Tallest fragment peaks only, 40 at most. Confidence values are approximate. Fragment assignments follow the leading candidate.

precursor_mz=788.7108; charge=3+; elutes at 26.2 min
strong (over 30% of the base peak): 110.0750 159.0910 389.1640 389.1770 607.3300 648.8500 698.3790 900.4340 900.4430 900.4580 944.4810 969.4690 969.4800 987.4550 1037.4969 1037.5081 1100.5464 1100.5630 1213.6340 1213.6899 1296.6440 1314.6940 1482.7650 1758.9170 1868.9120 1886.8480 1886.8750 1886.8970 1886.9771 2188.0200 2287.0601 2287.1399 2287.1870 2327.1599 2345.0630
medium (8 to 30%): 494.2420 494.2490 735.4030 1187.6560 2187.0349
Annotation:
b8	900.44
b9(2+) +S	494.24
b10 +I	1100.56
b11 +L	1213.63
b11(2+)	607.33
b12 +T	1314.69
b17(2+)	944.48
b18(2+) +W	1037.51
b19 +N	2188.02
b9-H2O	969.47
b12-H2O(2+)	648.85
b13-H2O(2+)	698.38
b14-H2O	1482.77
immonium W	159.09
Rank 1: APGRYFAHSILTVSEEEWNTG
Conf.: fairly confident
Elemental formula: C106H154N28O34
Precursor error: -3.2 ppm
Intensity explained: 35%
Cleavages seen: 8 of 20
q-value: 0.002
Neutral mass: 2363.111 Da

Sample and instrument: The sample was sourced from Homo sapiens. Sample conditions: run type: fraction series; strain: IHW09093; material: HLA-homozygous B lymphoblastoid cells; medium: RPMI with 15% fetal bovine serum and sodium pyruvate; extract: HLA-DQ-bound peptides (SPVL3 antibody affinity eluate); fraction: RP-HPLC fraction 24. No digest: the peptides were measured without adding a protease. Instrument of acquisition: TripleTOF 5600.